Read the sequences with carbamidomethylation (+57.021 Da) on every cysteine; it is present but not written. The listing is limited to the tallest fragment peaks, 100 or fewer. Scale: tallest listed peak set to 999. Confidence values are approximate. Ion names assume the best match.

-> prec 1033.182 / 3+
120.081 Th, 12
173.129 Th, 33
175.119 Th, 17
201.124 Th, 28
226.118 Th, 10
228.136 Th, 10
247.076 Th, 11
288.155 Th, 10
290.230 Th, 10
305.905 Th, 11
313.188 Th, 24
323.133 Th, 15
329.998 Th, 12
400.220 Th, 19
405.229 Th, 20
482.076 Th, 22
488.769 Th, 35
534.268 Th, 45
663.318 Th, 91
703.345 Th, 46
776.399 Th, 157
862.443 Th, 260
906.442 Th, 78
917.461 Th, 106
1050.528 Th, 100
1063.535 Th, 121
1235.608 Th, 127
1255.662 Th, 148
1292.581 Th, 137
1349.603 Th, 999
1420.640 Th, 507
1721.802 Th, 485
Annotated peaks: {"175.119": "y1 +R", "405.229": "y3 +MV", "534.268": "y4 +E", "663.318": "y5 +E", "776.399": "y6 +I", "1292.581": "y11", "1349.603": "y12 +G", "1420.640": "y13 +A", "1721.802": "y16 +GML", "1235.608": "y23++", "201.124": "b2 +SL", "288.155": "b3 +S", "173.129": "a2"}
Candidates, best first:
1. SLSPSGVSLAVHQIGMLAGGSDQEIEEMVR - good, 90%
Mods: none
Chemical formula: C130H217N37O46S2
Calculated monoisotopic mass: 3096.5220 Da
Intensity explained: 72%
Taxon: Toxoplasma gondii
Observed mass: 3096.524 Da

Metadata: Species in the dataset: Homo sapiens and Toxoplasma gondii RH. The sample: strain: RH AP2XII-1 mAID / AP2XI-2 mAID; material: infected human foreskin fibroblast cells; genotype: AP2XII-1 and AP2XI-2 conditional double knockdown (auxin-inducible degron); treatment: indole-3-acetic acid (AP2 depletion); time: 48 h; medium: DMEM with 10% fetal bovine serum. Digested with trypsin. The mass spectrometer used for acquisition was Q Exactive HF.